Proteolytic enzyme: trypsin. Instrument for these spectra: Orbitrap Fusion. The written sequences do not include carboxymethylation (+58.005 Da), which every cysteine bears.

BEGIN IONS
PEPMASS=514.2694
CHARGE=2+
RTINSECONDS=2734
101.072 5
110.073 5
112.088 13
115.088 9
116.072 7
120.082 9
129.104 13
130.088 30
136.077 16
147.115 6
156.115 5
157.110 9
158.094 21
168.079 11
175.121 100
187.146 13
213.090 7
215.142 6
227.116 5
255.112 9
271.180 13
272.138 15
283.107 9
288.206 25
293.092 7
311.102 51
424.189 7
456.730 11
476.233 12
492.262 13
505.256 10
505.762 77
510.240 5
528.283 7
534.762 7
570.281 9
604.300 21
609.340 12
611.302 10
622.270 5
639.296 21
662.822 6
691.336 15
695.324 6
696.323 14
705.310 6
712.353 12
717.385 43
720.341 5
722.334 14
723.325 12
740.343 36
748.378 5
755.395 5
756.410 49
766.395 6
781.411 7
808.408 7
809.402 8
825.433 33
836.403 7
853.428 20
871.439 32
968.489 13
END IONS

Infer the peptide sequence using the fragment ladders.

Precursor: m/z 514.2694; charge: 2+; neutral mass: 1026.524 Da.

y ladder, starting at 19.018 for water plus a proton, read from the C-terminus:
y1 175.121: +156.103 = R
y2 288.206: +113.085 = L/I
y ion 609.340: +321.134 = an open gap
y ion 756.410: +147.070 = F
y ion 871.439: +115.029 = D
The whole peptide (MH+) lies 156.09 above the last y ion, matching R

From a start of one proton (1.007), the b ions read from the N-terminal end:
b2 272.138: +271.131 = perhaps D + R (order unknown)
b4 476.233: +204.095 = perhaps F + G (order unknown)
b5 639.296: +163.063 = Y
b6 740.343: +101.047 = T
b7 853.428: +113.085 = L/I
Delta mass, final b ion to full peptide (MH+ minus water): 156.09 = R

Between the cleavages of b 476.233 and y 609.340, by the precursor mass: 57.03 = G

Sequence matched: RDFGYTLR (theoretical mass 1026.525 Da). Caveat: nothing in these steps tells L from I.

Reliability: 99%
Fragment ions:
112.088	imm R-NH3
120.082	imm F
136.077	imm Y
157.110	y1-H2O
158.094	y1-NH3
175.121	y1
187.146	int TL-CO
215.142	int TL
255.112	b2-NH3
271.180	y2-NH3
272.138	b2
288.206	y2
476.233	b4
505.762	precursor-NH3++
609.340	y5
611.302	a5
622.270	b5-NH3
639.296	b5
712.353	a6
722.334	b6-H2O
723.325	b6-NH3
740.343	b6
756.410	y6
825.433	a7
836.403	b7-NH3
853.428	b7
871.439	y7